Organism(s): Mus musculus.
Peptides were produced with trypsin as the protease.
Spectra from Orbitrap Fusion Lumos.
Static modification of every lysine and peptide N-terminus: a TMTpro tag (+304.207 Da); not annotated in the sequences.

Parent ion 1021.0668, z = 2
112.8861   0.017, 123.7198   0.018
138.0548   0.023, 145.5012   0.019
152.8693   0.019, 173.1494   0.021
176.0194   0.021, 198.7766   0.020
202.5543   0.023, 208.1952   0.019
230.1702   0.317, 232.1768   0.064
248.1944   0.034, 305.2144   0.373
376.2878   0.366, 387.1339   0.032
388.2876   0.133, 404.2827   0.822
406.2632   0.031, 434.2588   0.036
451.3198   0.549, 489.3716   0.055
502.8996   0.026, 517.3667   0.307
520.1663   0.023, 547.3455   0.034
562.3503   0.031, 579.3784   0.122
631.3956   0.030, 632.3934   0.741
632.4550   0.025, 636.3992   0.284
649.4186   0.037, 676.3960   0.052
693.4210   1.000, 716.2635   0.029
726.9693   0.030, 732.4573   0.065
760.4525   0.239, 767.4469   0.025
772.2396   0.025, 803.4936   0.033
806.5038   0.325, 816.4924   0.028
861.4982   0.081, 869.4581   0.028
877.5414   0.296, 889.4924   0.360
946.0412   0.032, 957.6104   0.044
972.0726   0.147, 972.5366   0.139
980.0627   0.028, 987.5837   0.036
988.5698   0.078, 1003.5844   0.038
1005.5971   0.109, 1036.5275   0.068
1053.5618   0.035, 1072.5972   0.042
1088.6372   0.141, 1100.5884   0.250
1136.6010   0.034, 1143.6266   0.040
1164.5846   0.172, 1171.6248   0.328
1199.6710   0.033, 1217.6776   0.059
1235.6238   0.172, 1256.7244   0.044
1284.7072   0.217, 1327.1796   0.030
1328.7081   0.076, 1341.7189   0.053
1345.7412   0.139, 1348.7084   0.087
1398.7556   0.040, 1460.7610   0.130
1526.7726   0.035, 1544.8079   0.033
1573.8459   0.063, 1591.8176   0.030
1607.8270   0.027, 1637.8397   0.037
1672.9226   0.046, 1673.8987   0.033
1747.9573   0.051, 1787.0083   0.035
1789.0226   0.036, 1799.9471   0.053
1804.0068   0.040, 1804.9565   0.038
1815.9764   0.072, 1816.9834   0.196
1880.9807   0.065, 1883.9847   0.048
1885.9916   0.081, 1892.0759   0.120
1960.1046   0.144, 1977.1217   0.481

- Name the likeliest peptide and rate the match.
  VIDQEM(+15.99)QAIGGQK
How sure: high

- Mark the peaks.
  305.2144  whole tag
376.2878  a1+
404.2827  b1+
451.3198  y1+
489.3716  a2+
517.3667  b2+
520.1663  internal-DQEM(+15.99)
562.3503  y2-NH3+
579.3784  y2+
632.3934  b3+
636.3992  y3+
676.3960  y4-NH3+
693.4210  y4+
732.4573  a4+
760.4525  b4+
806.5038  y5+
861.4982  a5+
877.5414  y6+
889.4924  b5+
972.5366  b6-CH4SO+
988.5698  y7-NH3+
1005.5971  y7+
1036.5275  b6+
1088.6372  y8-CH4SO+
1100.5884  b7-CH4SO+
1164.5846  b7+
1171.6248  b8-CH4SO+
1217.6776  y9-CH4SO+
1235.6238  b8+
1284.7072  b9-CH4SO+
1345.7412  y10-CH4SO+
1348.7084  b9+
1398.7556  b11-CH4SO+
1460.7610  y11-CH4SO+
1573.8459  y12-CH4SO+
1637.8397  y12+